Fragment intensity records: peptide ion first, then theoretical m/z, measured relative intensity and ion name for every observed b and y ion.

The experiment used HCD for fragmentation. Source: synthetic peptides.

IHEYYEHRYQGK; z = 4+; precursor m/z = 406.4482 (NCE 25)
(147.113 2%) y1
(204.134 4%) y2
(248.132 1%) y4^2
(251.150 15%) b2
(263.477 9%) y6^3
(306.491 1%) y7^3
(326.182 6%) y5^2
(332.193 1%) y3
(360.846 3%) y8^3
(376.846 1%) b8^3
(380.193 9%) b3
(394.712 44%) y6^2
(415.200 4%) y9^3
(418.185 1%) b6^2
(458.214 3%) y10^3
(459.233 21%) y7^2
(473.886 1%) b10^3
(486.714 1%) b7^2
(492.893 3%) b11^3
(495.256 2%) y4
(503.901 100%) y11^3
(540.765 14%) y8^2
(543.256 9%) b4
(564.765 1%) b8^2
(622.296 7%) y9^2
(646.296 1%) b9^2
(651.357 1%) y5
(686.818 5%) y10^2
(706.320 3%) b5
(788.416 1%) y6
(835.362 1%) b6
(917.459 1%) y7

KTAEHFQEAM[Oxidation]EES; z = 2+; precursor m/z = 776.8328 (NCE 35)
(106.050 21%) y1
(230.150 6%) b2
(235.092 13%) y2
(301.187 7%) b3
(364.135 13%) y3
(421.711 7%) b7^2
(430.230 16%) b4
(486.233 21%) b8^2
(511.170 18%) y4
(521.751 81%) b9^2
(567.289 46%) b5
(582.208 8%) y5
(595.269 100%) b10^2
(659.790 85%) b11^2
(714.357 41%) b6
(724.312 59%) b12^2
(842.416 43%) b7
(971.458 40%) b8
(1042.495 59%) b9
(1123.436 5%) y9
(1189.531 22%) b10
(1318.573 8%) b11

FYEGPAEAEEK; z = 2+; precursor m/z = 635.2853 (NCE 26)
(147.113 10%) y1
(276.155 7%) y2
(311.139 86%) b2
(387.187 10%) y7^2
(405.198 5%) y3
(415.698 3%) y8^2
(440.182 20%) b3
(476.235 21%) y4
(480.219 9%) y9^2
(497.203 7%) b4
(561.751 18%) y10^2
(605.278 11%) y5
(676.315 5%) y6
(773.368 39%) y7
(794.336 3%) b7
(830.389 90%) y8
(959.432 100%) y9
(1122.495 10%) y10

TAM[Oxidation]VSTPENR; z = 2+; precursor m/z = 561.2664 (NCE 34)
(173.092 19%) b2
(175.119 9%) y1
(289.162 9%) y2
(320.127 28%) b3
(419.196 7%) b4
(475.224 8%) y8^2
(515.257 37%) y4
(616.305 25%) y5
(703.337 100%) y6
(704.328 28%) b7
(802.405 58%) y7
(949.441 12%) y8

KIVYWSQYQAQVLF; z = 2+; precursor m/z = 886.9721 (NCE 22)
(166.086 3%) y1
(242.186 3%) b2
(279.170 30%) y2
(341.255 12%) b3
(378.239 6%) y3
(504.318 11%) b4
(506.297 4%) y4
(577.334 3%) y5
(598.809 6%) b9^2
(634.327 10%) b10^2
(690.397 19%) b5
(698.356 60%) b11^2
(705.393 4%) y6
(747.891 100%) b12^2
(777.429 4%) b6
(804.433 33%) b13^2
(868.456 5%) y7
(905.488 6%) b7
(996.515 1%) y8
(1068.551 7%) b8
(1083.547 4%) y9
(1196.610 9%) b9
(1267.647 11%) b10
(1269.626 2%) y10
(1395.706 14%) b11
(1432.690 2%) y11
(1494.774 17%) b12

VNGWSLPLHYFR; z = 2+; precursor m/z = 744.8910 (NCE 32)
(136.074 3%) immonium Y
(175.119 14%) y1
(214.119 13%) b2
(271.140 12%) b3
(322.187 3%) y2
(416.727 11%) y6^2
(485.251 15%) y3
(622.310 11%) y4
(638.335 3%) y10^2
(695.357 3%) y11^2
(735.394 5%) y5
(832.446 100%) y6
(945.531 20%) y7
(1032.562 56%) y8
(1218.642 4%) y9
(1275.663 17%) y10

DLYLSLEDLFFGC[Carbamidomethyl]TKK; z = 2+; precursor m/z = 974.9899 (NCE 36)
(147.113 6%) y1
(229.118 100%) b2
(275.208 10%) y2
(376.255 15%) y3
(392.182 83%) b3
(505.266 9%) b4
(536.286 18%) y4
(558.281 12%) y9^2
(592.298 8%) b5
(593.308 61%) y5
(722.861 1%) y12^2
(740.376 52%) y6
(834.424 2%) b7
(887.444 44%) y7
(1000.528 36%) y8
(1115.555 32%) y9
(1244.598 33%) y10
(1357.682 18%) y11
(1444.714 37%) y12
(1557.798 7%) y13

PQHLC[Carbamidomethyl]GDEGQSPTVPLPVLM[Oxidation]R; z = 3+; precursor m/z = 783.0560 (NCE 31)
(175.119 9%) y1
(226.119 8%) b2
(316.183 12%) y5^2
(322.154 2%) y2
(363.178 8%) b3
(404.674 5%) b7^2
(421.252 8%) y7^2
(435.238 4%) y3
(469.195 4%) b8^2
(476.262 8%) b4
(497.706 5%) b9^2
(534.307 2%) y4
(561.735 11%) b10^2
(569.836 2%) y10^2
(605.251 15%) b11^2
(631.360 36%) y5
(636.292 8%) b5
(693.314 3%) b6
(704.302 6%) b13^2
(744.444 3%) y6
(808.341 9%) b7
(841.496 100%) y7
(937.383 8%) b8
(940.565 4%) y8
(994.405 8%) b9
(1041.613 4%) y9
(1122.463 15%) b10
(1138.665 9%) y10
(1209.495 17%) b11
(1225.697 2%) y11
(1506.664 4%) b14